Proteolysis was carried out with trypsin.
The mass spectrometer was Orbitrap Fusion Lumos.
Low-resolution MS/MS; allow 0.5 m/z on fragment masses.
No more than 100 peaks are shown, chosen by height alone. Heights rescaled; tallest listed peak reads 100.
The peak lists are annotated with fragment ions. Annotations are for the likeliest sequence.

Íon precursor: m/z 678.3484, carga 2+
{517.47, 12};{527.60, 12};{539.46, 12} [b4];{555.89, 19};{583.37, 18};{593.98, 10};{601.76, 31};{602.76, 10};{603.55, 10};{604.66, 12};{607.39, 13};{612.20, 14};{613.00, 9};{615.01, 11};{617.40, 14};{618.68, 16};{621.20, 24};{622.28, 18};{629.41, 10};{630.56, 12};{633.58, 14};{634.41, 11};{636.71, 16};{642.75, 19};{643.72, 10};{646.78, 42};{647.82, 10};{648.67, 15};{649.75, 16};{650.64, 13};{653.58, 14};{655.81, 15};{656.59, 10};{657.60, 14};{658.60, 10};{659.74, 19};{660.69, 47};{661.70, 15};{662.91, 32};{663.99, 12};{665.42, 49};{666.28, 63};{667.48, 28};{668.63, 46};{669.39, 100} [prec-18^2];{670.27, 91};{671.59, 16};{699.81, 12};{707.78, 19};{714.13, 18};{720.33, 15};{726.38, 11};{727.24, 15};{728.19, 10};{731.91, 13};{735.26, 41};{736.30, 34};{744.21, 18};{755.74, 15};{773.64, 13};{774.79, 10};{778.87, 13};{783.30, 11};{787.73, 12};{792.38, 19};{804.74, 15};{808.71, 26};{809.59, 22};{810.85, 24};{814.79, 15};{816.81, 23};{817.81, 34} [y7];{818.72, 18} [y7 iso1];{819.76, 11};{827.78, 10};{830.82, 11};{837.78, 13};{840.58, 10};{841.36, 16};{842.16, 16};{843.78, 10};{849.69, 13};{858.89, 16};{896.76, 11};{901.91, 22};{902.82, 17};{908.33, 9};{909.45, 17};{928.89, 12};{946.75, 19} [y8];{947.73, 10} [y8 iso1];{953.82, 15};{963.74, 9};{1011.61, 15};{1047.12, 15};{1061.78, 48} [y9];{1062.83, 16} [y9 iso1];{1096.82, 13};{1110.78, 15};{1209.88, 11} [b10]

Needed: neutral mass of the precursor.
1354.682 Da = 2 × (m/z − 1.00728).

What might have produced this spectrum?
M(ox)FDEFSPLLLK, probability 99%

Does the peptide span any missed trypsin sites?
None were missed.

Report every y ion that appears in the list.
y7, y8 and y9.

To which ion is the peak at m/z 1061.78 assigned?
The peak at m/z 1061.78 belongs to y9, i.e. the last 9 residues (DEFSPLLLK), charge 1+.

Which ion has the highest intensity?
What appears at m/z 669.39 is prec-18^2, namely the whole peptide after loss of water.